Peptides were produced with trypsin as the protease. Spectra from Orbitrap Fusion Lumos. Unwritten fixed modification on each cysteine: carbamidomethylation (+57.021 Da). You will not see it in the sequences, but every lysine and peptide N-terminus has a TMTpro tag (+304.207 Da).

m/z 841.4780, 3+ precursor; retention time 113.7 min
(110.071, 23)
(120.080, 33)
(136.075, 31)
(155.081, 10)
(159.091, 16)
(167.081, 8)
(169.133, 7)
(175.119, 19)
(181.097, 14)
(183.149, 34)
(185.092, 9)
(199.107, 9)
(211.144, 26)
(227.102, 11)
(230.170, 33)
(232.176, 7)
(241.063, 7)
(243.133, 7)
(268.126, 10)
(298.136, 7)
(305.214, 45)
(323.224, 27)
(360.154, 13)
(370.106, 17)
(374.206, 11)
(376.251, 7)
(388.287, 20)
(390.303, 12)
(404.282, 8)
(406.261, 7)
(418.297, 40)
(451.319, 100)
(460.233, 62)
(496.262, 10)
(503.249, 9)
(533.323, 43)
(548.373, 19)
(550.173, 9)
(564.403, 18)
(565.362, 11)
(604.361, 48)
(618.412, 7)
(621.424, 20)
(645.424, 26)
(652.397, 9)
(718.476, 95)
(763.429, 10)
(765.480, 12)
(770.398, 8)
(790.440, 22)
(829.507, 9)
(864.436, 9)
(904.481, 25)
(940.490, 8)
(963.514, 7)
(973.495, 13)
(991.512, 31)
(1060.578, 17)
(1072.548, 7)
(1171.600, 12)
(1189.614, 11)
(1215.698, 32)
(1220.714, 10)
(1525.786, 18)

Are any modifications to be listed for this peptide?
Modified: yes (deamidation on N2).

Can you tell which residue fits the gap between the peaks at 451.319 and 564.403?
With a residue mass of 113.084, leucine or isoleucine (L/I) matches the gap of 113.084.

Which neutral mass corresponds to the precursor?
2521.412 Da; that is (m/z − 1.00728) times 3.

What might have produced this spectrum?
IN(deam)AWNSPTLPIYEPGLK
ID confidence: confident, 99%

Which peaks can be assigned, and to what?
136.08 Imm-Y, 155.08 int(PG), 159.09 Imm-W, 167.08 int(SP-H2O), 181.10 int(PT-H2O), 183.15 int(LP-CO), 185.09 int(SP), 199.11 int(PT), 211.14 int(LP), 227.10 int(EP), 305.21 whole tag, 374.21 int(PIY), 390.30 a1, 418.30 b1, 451.32 y1, 503.25 int(PIYE), 533.32 b2, 564.40 y2, 604.36 b3, 621.42 y3, 718.48 y4, 790.44 b4, 829.51 y5-H2O, 904.48 b5, 963.51 a6, 973.50 b6-H2O, 991.51 b6, 1171.60 b8-H2O, 1189.61 b8, 1220.71 y8

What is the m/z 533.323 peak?
m/z 533.323 is identified as b2, representing the first 2 residues (IN), charge 1+.

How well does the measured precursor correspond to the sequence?
Error in ppm: +1.7 (calculated m/z 841.4765).